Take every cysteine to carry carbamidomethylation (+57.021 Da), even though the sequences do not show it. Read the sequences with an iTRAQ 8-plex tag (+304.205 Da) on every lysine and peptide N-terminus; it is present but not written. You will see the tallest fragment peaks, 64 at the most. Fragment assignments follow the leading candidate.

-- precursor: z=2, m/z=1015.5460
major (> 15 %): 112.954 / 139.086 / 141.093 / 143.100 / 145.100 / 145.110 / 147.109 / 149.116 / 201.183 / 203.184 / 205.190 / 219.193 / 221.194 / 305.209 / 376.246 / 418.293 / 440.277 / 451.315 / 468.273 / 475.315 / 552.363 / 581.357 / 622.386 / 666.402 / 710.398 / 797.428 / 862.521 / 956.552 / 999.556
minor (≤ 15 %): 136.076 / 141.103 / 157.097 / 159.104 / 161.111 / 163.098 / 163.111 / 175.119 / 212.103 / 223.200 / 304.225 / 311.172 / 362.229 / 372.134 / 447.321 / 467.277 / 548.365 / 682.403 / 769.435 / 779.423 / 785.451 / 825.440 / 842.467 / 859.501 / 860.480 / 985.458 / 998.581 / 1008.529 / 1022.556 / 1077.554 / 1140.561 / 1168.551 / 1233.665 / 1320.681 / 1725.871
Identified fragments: 451.315 y1+; 552.363 y2+; 666.402 y3+; 862.521 y5+; 1022.556 y6+; 1320.681 y9+; 468.273 b1+; 581.357 b2+; 710.398 b3+; 797.428 b4+; 1008.529 b6+; 1168.551 b7+; 779.423 b4-H2O+; 440.277 a1+; 682.403 a3+; 769.435 a4+; 1140.561 a7+; 311.172 internal PVN; 372.134 internal PNC; 136.076 imm Y; 305.209 whole tag
Putative IDs:
- YLESPNCPVNTK (firm, 99%)
Molecular formula: C75[13C]14H144N22[15N]2O27S
Calculated monoisotopic mass: 2029.0764 Da
Error: +0.5 ppm
Intensity explained: 37%
Backbone bonds with an ion: 9 of 11
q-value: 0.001
Protein match: Carbamoyl phosphate synthase large chain (pyrA, B0JWX7)
Species: Microcystis aeruginosa
Precursor neutral mass: 2029.077 Da
Stretches of unproven order: P5-N6, P8-V9

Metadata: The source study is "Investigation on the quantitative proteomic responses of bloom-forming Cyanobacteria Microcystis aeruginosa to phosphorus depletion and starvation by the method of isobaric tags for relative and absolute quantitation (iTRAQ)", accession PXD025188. Sample organism: Microcystis aeruginosa. Experimental condition: strain: FACHB-905; material: cells; medium: BG-11 with varied phosphorus; time: 7 days; mixed conditions: phosphorus 5.4 mg/L (2 replicates), 0.054 mg/L (3 replicates), 0 mg/L (3 replicates); fraction: SCX fraction 6. The digest was prepared with trypsin. Measured on Q Exactive HF (HCD).